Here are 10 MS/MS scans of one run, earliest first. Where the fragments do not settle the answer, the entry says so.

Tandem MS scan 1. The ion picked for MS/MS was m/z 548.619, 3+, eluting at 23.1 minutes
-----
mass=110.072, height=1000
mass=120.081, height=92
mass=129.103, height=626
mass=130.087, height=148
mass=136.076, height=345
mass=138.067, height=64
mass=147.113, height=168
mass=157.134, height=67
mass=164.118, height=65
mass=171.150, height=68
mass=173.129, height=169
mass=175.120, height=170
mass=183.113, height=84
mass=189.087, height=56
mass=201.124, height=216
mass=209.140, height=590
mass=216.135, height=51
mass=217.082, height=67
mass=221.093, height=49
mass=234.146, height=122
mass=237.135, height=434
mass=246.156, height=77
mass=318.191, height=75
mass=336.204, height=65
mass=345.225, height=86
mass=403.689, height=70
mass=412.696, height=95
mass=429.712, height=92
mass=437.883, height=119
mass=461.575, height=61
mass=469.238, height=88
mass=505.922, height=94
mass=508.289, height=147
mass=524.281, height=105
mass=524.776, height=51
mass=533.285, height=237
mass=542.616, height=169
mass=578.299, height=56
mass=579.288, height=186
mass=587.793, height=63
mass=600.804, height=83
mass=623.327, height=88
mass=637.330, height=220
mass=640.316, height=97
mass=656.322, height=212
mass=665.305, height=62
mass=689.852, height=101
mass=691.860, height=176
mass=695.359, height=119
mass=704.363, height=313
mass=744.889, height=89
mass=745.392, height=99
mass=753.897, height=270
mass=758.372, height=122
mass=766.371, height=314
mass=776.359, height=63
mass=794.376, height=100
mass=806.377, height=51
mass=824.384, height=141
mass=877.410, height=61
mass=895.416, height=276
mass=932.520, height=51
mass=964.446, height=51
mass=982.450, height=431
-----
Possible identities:
1) HVVQDLKPEVQVSK + a calcium ion in place of two protons (+37.947 Da) (site open) (confidence 0.90)
Annotated peaks: 147.113: y1; 234.146: y2; 824.384: y7; 412.696: y7++; 533.285: y9++; 704.363: y12++; 753.897: y13++; 237.135: b2; 336.204: b3; 579.288: b5; 656.322: b11++; 129.103: y1-H2O; 130.087: y1-NH3; 216.135: y2-H2O; 806.377: y7-H2O; 403.689: y7-H2O++; 524.281: y9-H2O++; 524.776: y9-NH3++; 695.359: y12-H2O++; 744.889: y13-H2O++; 318.191: b3-H2O; 209.140: a2; 542.616: parent-H2O+++; 110.072: immonium H; 745.392: y13-H2O++ isotope

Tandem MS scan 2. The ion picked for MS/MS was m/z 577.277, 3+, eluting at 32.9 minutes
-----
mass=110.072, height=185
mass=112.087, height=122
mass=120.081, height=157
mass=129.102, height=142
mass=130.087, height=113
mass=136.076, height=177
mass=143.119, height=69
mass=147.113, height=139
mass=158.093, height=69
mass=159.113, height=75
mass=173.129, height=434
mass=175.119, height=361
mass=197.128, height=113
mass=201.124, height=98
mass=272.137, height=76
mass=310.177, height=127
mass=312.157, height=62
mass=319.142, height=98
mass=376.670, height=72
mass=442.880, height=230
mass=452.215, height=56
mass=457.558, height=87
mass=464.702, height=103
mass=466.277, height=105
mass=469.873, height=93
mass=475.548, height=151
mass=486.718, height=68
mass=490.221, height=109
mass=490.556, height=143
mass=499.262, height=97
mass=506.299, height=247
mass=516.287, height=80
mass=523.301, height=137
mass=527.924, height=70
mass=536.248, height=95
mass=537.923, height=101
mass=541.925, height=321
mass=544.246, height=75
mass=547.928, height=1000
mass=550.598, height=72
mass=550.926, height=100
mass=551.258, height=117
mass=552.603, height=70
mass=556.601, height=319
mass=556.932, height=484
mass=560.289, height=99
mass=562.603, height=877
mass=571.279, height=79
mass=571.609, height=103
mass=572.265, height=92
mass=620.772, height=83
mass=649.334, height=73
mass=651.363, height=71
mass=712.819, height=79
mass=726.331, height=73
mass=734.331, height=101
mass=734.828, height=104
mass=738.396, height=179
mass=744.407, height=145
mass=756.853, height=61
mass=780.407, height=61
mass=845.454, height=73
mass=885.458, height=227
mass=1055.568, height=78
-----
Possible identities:
1) SLDIERPTYTNLNR plus a calcium ion in place of two protons (+37.947 Da), site not determined (confidence 0.40)
2) another sequence or form (confidence 0.60)
Annotated peaks: 175.119: y1; 516.287: y4; 780.407: y6; 201.124: b2; 376.670: b6++; 158.093: y1-NH3; 272.137: y2-NH3; 499.262: y4-NH3; 756.853: y12-NH3++; 712.819: b12-NH3++; 173.129: a2; 571.279: parent-H2O+++; 571.609: parent-NH3+++; 112.087: immonium R-NH3; 136.076: immonium Y

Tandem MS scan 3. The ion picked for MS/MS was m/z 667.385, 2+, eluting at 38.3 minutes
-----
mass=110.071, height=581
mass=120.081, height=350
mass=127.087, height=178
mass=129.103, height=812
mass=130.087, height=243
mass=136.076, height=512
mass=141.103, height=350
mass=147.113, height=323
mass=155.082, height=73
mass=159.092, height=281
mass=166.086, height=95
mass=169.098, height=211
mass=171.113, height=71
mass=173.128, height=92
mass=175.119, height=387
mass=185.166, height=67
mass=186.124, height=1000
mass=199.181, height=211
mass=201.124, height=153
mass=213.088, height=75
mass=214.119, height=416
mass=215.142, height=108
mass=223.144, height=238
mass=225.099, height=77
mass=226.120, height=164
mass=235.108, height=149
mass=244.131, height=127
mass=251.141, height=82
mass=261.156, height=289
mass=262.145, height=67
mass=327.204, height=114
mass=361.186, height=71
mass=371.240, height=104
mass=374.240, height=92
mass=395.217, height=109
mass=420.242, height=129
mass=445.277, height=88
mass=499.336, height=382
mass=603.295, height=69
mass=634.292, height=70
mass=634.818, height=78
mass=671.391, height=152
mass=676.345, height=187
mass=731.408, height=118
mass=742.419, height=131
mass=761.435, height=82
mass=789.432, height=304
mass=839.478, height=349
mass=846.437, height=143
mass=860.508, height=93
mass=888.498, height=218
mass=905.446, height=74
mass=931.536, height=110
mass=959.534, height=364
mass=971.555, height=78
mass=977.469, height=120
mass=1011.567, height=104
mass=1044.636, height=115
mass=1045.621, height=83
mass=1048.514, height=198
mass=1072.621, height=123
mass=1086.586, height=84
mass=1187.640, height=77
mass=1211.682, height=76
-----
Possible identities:
1) SRDAVFIVALNK via the M+1 peak (confidence 0.99)
Annotated peaks: 147.113: y1; 261.156: y2; 374.240: y3; 445.277: y4; 676.345: b6; 789.432: b7; 395.217: b7++; 888.498: b8; 959.534: b9; 1072.621: b10; 129.103: y1-H2O; 130.087: y1-NH3; 244.131: y2-NH3; 761.435: a7; 860.508: a8; 931.536: a9; 120.081: immonium F

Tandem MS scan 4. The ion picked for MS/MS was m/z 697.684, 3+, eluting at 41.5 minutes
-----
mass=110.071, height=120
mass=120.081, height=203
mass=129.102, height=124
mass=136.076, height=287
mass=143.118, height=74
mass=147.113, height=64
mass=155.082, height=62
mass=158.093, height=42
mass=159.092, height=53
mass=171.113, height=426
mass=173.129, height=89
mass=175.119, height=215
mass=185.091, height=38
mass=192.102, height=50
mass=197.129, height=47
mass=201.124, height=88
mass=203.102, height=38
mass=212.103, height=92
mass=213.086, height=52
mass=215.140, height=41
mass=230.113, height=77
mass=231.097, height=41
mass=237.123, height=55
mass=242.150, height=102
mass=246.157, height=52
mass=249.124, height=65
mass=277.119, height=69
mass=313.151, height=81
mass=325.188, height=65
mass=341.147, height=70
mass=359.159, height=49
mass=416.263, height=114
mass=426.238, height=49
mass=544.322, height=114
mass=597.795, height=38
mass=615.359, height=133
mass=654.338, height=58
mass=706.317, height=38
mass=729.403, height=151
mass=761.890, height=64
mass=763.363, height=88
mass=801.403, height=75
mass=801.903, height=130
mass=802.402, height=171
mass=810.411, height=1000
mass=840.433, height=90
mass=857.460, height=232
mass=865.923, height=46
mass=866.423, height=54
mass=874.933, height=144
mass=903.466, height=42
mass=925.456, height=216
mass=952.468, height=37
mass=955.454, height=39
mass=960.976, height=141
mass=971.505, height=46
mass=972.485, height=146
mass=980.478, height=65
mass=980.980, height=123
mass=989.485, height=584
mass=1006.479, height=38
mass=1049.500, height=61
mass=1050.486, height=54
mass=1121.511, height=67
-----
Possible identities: none found

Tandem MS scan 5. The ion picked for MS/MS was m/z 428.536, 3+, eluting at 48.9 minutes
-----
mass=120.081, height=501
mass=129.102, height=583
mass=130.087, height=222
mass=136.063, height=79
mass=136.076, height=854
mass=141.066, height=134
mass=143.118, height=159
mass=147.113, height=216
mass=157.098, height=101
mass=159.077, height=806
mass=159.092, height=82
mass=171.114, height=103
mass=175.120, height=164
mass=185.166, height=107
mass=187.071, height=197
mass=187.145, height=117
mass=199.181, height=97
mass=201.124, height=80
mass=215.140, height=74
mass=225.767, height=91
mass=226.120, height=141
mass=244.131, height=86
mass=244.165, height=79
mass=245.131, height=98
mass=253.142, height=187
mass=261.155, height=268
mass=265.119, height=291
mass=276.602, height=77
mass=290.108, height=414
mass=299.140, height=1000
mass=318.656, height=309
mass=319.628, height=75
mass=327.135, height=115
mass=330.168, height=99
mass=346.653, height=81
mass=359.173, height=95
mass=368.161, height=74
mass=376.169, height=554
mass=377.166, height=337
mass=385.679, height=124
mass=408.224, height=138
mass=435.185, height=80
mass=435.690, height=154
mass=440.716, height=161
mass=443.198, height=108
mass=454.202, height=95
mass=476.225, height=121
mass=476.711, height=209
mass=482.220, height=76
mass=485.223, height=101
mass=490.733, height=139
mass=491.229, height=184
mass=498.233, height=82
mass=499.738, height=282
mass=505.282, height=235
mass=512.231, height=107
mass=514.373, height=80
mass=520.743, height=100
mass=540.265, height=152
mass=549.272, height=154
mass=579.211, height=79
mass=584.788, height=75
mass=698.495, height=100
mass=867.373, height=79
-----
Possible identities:
1) DAVLDGGIPFNK + a calcium ion in place of two protons (+37.947 Da) (site open) (confidence 0.90)
Annotated peaks: 147.113: y1; 261.155: y2; 408.224: y3; 505.282: y4; 253.142: y4++; 443.198: y8++; 499.738: y9++; 549.272: y10++; 584.788: y11++; 187.071: b2; 129.102: y1-H2O; 130.087: y1-NH3; 244.131: y2-NH3; 867.373: y8-H2O; 490.733: y9-H2O++; 491.229: y9-NH3++; 540.265: y10-H2O++; 159.077: a2; 359.173: int(PFN); 120.081: immonium F

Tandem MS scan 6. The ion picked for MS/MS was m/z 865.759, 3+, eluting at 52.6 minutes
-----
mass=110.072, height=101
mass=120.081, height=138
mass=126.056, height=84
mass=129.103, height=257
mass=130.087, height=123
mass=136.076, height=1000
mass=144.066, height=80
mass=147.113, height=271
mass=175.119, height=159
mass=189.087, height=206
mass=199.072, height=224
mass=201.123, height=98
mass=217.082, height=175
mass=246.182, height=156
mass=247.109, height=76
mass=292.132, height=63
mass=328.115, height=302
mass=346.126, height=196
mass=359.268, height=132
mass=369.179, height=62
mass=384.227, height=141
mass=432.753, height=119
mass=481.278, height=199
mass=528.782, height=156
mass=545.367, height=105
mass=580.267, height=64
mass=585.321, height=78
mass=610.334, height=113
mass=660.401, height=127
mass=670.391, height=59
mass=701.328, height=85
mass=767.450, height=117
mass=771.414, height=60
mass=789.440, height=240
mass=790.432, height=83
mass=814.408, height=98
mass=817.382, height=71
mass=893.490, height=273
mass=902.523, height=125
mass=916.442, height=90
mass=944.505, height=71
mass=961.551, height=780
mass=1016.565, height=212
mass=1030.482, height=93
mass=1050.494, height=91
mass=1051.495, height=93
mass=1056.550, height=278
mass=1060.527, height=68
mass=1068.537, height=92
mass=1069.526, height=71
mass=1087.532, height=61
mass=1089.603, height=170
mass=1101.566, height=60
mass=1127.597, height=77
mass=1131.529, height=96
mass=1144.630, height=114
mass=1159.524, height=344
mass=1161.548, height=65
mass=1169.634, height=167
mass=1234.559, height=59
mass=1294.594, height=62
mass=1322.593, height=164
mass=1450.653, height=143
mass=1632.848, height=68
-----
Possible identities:
1) DTELSDRVNEYQQNLEDSVLVK via the M+1 peak (confidence 0.99)
Annotated peaks: 147.113: y1; 246.182: y2; 359.268: y3; 545.367: y5; 660.401: y6; 789.440: y7; 902.523: y8; 1016.565: y9; 1144.630: y10; 1068.537: y18++; 217.082: b2; 346.126: b3; 916.442: b8; 1030.482: b9; 1159.524: b10; 580.267: b10++; 1322.593: b11; 1450.653: b12; 129.103: y1-H2O; 130.087: y1-NH3; 1127.597: y10-NH3; 199.072: b2-H2O; 328.115: b3-H2O; 189.087: a2; 1131.529: a10; 1294.594: a11; 201.123: int(LS); 292.132: int(YQ); 136.076: immonium Y

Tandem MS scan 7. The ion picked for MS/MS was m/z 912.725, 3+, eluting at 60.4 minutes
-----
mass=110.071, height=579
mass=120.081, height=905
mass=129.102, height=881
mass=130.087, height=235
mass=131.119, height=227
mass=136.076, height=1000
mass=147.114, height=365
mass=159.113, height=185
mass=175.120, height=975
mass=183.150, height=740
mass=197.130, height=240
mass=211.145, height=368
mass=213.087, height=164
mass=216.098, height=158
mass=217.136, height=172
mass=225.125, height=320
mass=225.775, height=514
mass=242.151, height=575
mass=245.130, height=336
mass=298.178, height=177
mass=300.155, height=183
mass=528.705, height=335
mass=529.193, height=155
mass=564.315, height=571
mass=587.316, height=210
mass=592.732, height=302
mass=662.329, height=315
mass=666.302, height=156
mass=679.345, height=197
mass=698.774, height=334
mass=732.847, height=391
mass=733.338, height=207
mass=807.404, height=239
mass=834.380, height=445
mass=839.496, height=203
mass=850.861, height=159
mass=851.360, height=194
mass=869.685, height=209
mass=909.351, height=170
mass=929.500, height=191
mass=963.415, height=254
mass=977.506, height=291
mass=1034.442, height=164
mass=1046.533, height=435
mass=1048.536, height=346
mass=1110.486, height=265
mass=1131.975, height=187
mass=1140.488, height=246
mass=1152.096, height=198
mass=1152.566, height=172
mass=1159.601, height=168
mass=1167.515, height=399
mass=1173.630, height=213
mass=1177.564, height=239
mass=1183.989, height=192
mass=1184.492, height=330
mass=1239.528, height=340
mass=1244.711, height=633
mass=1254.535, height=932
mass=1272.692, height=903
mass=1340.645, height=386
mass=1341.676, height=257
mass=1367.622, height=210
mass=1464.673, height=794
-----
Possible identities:
1) IQQSPDYADQPDYEAGLQDFLER, carrying a calcium ion in place of two protons (+37.947 Da) at an undetermined site (confidence 0.90)
Annotated peaks: 175.120: y1; 564.315: y4; 679.345: y5; 807.404: y6; 977.506: y8; 1048.536: y9; 1177.564: y10; 1340.645: y11; 1034.442: y17++; 1140.488: y19++; 1183.989: y20++; 242.151: b2; 1131.975: y19-NH3++; 1239.528: y21-NH3++; 225.125: b2-NH3; 120.081: immonium F; 136.076: immonium Y; 1184.492: y20++ isotope

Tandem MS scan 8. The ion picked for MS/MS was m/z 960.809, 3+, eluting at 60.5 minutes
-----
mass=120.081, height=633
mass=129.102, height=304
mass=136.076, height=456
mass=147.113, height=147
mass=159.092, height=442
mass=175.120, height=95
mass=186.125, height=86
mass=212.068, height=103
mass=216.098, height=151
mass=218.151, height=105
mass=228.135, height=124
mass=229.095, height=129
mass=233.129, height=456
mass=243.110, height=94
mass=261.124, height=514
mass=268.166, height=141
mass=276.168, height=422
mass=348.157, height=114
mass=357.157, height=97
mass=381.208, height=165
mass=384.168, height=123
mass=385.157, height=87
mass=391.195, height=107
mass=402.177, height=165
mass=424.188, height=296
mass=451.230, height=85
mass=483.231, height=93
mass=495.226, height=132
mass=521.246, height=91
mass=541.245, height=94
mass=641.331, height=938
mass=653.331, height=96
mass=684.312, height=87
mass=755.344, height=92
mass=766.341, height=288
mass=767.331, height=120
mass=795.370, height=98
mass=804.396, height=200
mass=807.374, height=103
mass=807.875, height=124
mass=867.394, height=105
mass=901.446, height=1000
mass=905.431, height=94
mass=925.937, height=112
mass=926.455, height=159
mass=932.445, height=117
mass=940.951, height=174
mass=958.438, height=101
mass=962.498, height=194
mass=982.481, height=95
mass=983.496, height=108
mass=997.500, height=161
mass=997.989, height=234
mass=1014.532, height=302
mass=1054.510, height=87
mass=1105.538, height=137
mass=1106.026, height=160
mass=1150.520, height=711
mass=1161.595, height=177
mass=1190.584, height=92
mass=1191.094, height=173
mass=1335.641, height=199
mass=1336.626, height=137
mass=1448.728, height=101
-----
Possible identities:
1) FTVASFLEALEDSVAKASTDGGNDSKAK with a sodium ion in place of a proton (+21.982 Da); the site is not settled (confidence 0.35)
2) another sequence or form (confidence 0.65)
Annotated peaks: 147.113: y1; 218.151: y2; 1150.520: y12; 1448.728: y15; 982.481: y20++; 653.331: b6; 901.446: b17++; 129.102: y1-H2O; 1105.538: y22-H2O++; 1106.026: y22-NH3++; 229.095: int(GGN); 120.081: immonium F

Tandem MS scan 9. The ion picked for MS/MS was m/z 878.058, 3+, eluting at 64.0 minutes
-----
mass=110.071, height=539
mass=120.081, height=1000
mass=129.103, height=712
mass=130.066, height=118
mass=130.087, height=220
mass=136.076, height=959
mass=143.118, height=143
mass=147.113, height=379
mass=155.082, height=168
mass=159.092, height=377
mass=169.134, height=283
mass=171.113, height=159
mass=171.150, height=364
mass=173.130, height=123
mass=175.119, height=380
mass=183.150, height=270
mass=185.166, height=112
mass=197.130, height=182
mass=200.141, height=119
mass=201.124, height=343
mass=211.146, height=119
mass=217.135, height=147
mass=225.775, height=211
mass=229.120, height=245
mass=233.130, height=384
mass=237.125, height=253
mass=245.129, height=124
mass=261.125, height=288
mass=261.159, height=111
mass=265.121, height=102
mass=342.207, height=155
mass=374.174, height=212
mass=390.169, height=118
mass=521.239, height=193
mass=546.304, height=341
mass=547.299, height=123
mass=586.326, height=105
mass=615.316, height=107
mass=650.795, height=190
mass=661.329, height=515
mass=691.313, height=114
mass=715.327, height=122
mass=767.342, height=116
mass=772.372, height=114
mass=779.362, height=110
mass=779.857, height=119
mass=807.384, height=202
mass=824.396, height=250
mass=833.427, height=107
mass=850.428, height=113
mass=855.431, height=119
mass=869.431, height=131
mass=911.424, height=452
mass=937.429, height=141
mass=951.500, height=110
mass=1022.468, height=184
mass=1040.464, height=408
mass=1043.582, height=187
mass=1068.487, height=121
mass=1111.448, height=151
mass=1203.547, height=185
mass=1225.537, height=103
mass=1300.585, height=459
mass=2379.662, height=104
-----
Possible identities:
1) TYPFEFSTVEMPYESYN(deam)GTNVR (confidence 0.90)
Annotated peaks: 175.119: y1; 546.304: y5; 661.329: y6; 824.396: y7; 911.424: y8; 1040.464: y9; 1203.547: y10; 1300.585: y11; 650.795: y11++; 265.121: b2; 1022.468: y9-H2O; 767.342: b6-H2O; 237.125: a2; 374.174: int(PFE); 390.169: int(PYE); 521.239: int(PFEF); 120.081: immonium F; 136.076: immonium Y

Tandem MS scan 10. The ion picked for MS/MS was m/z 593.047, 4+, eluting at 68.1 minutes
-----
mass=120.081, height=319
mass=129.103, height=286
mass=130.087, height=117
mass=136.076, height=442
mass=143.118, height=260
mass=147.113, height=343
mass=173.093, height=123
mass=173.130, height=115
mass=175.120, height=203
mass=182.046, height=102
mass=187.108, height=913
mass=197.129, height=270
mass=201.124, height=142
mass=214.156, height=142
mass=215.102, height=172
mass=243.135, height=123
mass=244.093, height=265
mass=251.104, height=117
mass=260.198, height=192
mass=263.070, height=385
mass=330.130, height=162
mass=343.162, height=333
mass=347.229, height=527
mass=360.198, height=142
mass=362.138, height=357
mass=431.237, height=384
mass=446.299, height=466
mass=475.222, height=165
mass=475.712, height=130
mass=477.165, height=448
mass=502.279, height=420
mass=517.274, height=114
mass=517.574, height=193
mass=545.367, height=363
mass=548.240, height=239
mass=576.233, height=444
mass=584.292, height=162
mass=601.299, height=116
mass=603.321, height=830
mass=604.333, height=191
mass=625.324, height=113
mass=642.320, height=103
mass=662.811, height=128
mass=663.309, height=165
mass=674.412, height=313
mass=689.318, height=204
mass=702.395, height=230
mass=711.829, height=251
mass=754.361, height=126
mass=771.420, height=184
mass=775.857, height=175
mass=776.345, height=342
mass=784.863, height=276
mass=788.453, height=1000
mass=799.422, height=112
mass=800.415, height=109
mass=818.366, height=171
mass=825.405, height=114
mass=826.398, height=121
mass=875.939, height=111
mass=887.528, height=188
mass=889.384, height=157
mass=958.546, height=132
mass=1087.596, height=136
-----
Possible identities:
1) QLDYVPATISALEEVVTAAQGR, carrying a calcium ion in place of two protons (+37.947 Da) at an undetermined site (confidence 0.40)
2) another sequence or form (confidence 0.60)
Annotated peaks: 175.120: y1; 360.198: y3; 431.237: y4; 502.279: y5; 603.321: y6; 702.395: y7; 875.939: y17++; 601.299: b5-H2O; 214.156: a2; 136.076: immonium Y

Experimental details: This sample is of Triticum aestivum origin. GFP-tagged wheat proteins TaRACK1B, TaSGT1 and TaHSP90 were transiently expressed in wheat protoplasts and immunoprecipitated to identify their co-purifying interacting proteins by LC-MS/MS. Each run holds the pull-down of one bait protein. The sample: material: protoplasts; genotype: transient expression of TaSGT1-GFP; treatment: bait TaSGT1-GFP; time: 16 h after transfection; extract: immunoprecipitation eluate. Digestion: trypsin. Fragmentation type: HCD.